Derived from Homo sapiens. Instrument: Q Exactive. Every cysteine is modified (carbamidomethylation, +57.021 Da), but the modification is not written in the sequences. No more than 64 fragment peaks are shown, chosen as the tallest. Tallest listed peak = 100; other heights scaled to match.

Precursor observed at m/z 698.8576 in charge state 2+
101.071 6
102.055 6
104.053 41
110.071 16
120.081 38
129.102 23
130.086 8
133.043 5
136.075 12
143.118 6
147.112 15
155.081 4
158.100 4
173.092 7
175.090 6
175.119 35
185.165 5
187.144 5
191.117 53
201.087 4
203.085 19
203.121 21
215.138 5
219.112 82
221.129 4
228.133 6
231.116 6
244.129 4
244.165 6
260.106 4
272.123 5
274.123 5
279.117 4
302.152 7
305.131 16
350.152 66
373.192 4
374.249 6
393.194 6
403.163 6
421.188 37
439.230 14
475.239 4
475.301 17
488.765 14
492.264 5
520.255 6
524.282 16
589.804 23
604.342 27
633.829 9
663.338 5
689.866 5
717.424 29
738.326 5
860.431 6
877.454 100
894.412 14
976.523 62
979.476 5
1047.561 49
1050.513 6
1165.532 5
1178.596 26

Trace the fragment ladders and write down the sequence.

The uncharged mass of the precursor at m/z 698.8576 (2+) is 1395.701 Da.

The y ladder begins at 19.018 (water plus a proton) and is read from the C-terminus:
y1 175.119: +156.101 = R
y3 374.249: +199.130 = maybe A + K; order not shown
y4 475.301: +101.052 = T
y5 604.342: +129.041 = E
y6 717.424: +113.082 = L/I
y7 877.454: +160.030 = C(+57.02)
y8 976.523: +99.069 = V
y9 1047.561: +71.038 = A
y10 1178.596: +131.035 = M
From the final y ion to the whole peptide (MH+): 218.11 = maybe A + F; order not shown

b series, N-terminal end first, starting from the mass of a proton (1.007):
b2 219.112: +218.105 = maybe A + F; order not shown
b3 350.152: +131.040 = M
b4 421.188: +71.036 = A
b5 520.255: +99.067 = V

Together the steps give [218.105]MAVCLET[199.130]R, with each open stretch written as its mass. L stands for leucine or isoleucine, which have the same mass.

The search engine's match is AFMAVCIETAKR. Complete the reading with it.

218.105 = AF (calculated 218.106)
199.130 = AK (calculated 199.132)
The peptide's calculated mass is 1395.700 Da.

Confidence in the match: 99%
Ion assignments:
y(1) +R: 175.12
y(3) +AK: 374.25
y(4) +T: 475.30
y(5) +E: 604.34
y(6) +I: 717.42
y(7) +C: 877.45
y(7)^2+: 439.23
y(8) +V: 976.52
y(8)^2+: 488.77
y(9) +A: 1047.56
y(9)^2+: 524.28
y(10) +M: 1178.60
y(10)^2+: 589.80
y(11)^2+ +F: 663.34
b(2) +AF: 219.11
b(3) +M: 350.15
b(4) +A: 421.19
b(5) +V: 520.26
y(7)-NH3: 860.43
a(2): 191.12
a(4): 393.19
a(5): 492.26
TA-H2O internal: 155.08
TA internal: 173.09
MA-CO internal: 175.09
MA internal: 203.09
VC internal: 260.11
CI internal: 274.12
FM internal: 279.12
MAV internal: 302.15
VCI internal: 373.19
CIE internal: 403.16
immonium E: 102.06
immonium M: 104.05
immonium F: 120.08
immonium C(cam): 133.04